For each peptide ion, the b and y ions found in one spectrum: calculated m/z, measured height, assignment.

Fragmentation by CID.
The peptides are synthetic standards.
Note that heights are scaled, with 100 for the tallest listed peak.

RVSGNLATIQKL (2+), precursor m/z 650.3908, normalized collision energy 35
(260.20 : 13) y2
(343.21 : 3) b3
(349.70 : 2) b7²⁺
(388.26 : 7) y3
(400.23 : 4) b4
(456.77 : 1) b9²⁺
(501.34 : 5) y4
(514.27 : 5) b5
(520.80 : 2) b10²⁺
(522.81 : 1) y10²⁺
(572.34 : 3) y11²⁺
(584.84 : 3) b11²⁺
(602.39 : 16) y5
(627.36 : 23) b6
(673.42 : 6) y6
(698.39 : 30) b7
(786.51 : 1) y7
(799.44 : 37) b8
(912.53 : 78) b9
(1040.58 : 100) b10
(1044.60 : 1) y10
(1143.67 : 2) y11

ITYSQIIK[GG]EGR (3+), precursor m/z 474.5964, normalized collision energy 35
(175.12 : 2) y1
(215.14 : 9) b2
(232.14 : 3) y2
(302.16 : 3) y4²⁺
(358.71 : 6) y5²⁺
(361.18 : 5) y3
(415.25 : 2) y6²⁺
(465.23 : 3) b4
(522.79 : 7) y8²⁺
(593.29 : 3) b5
(595.82 : 4) b9²⁺
(603.32 : 11) y4
(604.33 : 100) y9²⁺
(654.85 : 33) y10²⁺
(706.38 : 4) b6
(716.40 : 4) y5

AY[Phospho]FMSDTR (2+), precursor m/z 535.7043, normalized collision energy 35
(175.12 : 6) y1
(239.62 : 2) y4²⁺
(276.17 : 54) y2
(305.14 : 2) y5²⁺
(315.07 : 60) b2
(378.67 : 1) y6²⁺
(391.19 : 21) y3
(462.14 : 100) b3
(478.23 : 68) y4
(500.19 : 7) y7²⁺
(593.18 : 26) b4
(609.27 : 45) y5
(680.21 : 7) b5
(756.33 : 100) y6
(795.24 : 33) b6
(896.29 : 6) b7
(999.36 : 4) y7